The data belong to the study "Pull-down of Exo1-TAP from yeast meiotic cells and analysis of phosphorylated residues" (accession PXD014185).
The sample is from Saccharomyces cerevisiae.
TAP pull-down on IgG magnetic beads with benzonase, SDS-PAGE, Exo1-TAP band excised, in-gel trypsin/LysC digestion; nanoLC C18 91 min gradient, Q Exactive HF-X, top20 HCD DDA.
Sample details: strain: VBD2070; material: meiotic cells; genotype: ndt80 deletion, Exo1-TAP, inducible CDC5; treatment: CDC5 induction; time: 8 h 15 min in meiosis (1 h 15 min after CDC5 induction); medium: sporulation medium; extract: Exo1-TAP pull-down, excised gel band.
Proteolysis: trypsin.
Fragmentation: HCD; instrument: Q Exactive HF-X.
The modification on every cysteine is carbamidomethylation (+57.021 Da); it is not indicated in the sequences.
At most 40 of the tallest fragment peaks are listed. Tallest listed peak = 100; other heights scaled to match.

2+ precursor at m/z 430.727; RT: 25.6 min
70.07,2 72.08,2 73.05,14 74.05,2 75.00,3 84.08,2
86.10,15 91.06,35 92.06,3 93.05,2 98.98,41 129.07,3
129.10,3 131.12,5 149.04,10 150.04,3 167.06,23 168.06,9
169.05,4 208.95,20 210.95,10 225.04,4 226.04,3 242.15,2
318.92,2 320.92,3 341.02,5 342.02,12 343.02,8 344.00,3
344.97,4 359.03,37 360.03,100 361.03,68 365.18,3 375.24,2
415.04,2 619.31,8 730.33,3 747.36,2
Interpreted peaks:
  375.24 y3
  619.31 y5
  747.36 y6
  242.15 b2
  730.33 y6-NH3
  365.18 y6-H2O++
  86.10 immonium L/I
Possible identities:
1. LQEDLSR 85%
2. other 15%
PTMs: none
Chemical formula: C35H61N11O14
Calculated monoisotopic mass: 859.4399 Da
Explained intensity: 7%
Bonds covered: 3 of 6
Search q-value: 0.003
Protein: DNA replication licensing factor MCM4 (MCM4, P30665)
Location: 861-867
Species: Saccharomyces cerevisiae